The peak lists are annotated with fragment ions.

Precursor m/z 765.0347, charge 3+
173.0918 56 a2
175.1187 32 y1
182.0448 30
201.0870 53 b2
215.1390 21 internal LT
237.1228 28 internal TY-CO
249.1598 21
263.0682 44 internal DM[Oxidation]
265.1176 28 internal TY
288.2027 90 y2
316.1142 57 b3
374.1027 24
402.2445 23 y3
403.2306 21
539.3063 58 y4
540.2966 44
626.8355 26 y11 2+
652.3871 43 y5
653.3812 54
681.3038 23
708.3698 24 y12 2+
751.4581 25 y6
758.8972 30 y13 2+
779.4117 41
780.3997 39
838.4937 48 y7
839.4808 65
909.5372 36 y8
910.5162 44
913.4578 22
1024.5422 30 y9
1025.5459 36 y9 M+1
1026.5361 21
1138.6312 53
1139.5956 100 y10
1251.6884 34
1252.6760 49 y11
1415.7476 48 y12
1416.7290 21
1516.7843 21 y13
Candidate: AEDM[Oxidation]SNLTYLN[Deamidated]DASVLHNLR - fair; else AEDM[Oxidation]SNLTYLNDASVLHN[Deamidated]LR - speculative
Observed mass: 2292.082 Da

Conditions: Organism(s): Drosophila melanogaster. The sample: material: flight muscle. Digestion: trypsin. Mass spectrometer: Q Exactive HF. Fragmentation method: HCD.